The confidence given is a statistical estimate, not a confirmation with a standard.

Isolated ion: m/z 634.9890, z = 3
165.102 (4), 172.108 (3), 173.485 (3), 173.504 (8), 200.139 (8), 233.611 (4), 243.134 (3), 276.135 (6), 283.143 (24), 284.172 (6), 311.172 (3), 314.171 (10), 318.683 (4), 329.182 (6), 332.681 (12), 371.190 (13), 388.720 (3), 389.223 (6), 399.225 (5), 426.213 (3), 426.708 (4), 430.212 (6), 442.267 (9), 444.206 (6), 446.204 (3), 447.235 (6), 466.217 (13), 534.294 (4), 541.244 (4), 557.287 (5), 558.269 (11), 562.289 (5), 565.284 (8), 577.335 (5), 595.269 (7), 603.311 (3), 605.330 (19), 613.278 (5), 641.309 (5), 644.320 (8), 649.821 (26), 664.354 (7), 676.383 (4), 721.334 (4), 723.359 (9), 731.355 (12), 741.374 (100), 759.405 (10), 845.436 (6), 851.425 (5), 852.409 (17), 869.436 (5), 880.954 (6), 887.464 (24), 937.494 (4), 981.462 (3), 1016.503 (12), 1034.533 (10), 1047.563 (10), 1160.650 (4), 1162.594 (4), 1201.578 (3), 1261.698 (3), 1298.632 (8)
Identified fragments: 284.17 [y2]; 444.21 [y3]; 557.29 [y4]; 644.32 [y5]; 741.37 [y6]; 371.19 [y6++]; 869.44 [y7]; 1016.50 [y8]; 1201.58 [y10]; 1298.63 [y11]; 649.82 [y11++]; 731.36 [y12++]; 852.41 [y14++]; 200.14 [b2]; 329.18 [b3]; 442.27 [b4]; 605.33 [b5]; 759.41 [b7]; 887.46 [b8]; 1034.53 [b9]; 1162.59 [b10]; 723.36 [y6-H2O]; 851.43 [y7-H2O]; 426.21 [y7-H2O++]; 426.71 [y7-NH3++]; 641.31 [y11-NH3++]; 311.17 [b3-H2O]; 577.34 [a5]; 243.13 [EI internal]; 276.14 [QF internal]; 283.14 [PGQ internal]; 430.21 [PGQF internal]; 446.20 [YPGQ internal]; 534.29 [KEIY internal]; 558.27 [PGQFQ internal]; 595.27 [PSLC[+57.0215]H internal]
Candidate peptides:
#1 AKEIYPGQFQPSLC[+57.0215]HK	secure
Theoretical neutral mass: 1901.9458 Da | Bonds covered: 13 of 15 | Source protein: NAD-dependent protein deacetylase sirtuin-1 (SIRT1, Q96EB6) | Organism: Homo sapiens | Neutral mass: 1901.945 Da | Cleavage: one end was not made by the enzyme | Order taken from the database: A1-K2, H15-K16

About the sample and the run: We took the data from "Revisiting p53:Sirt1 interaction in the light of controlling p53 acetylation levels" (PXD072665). Source organism: Homo sapiens. The sample: material: recombinant acetylated p53 with Sirt1; genotype: p53 wild type (tetrameric), acetylated by p300; treatment: Sirt1 deacetylation with NAD+; time: 0 min after Sirt1 addition; extract: ArgC digest. The peptide ions were fragmented by HCD.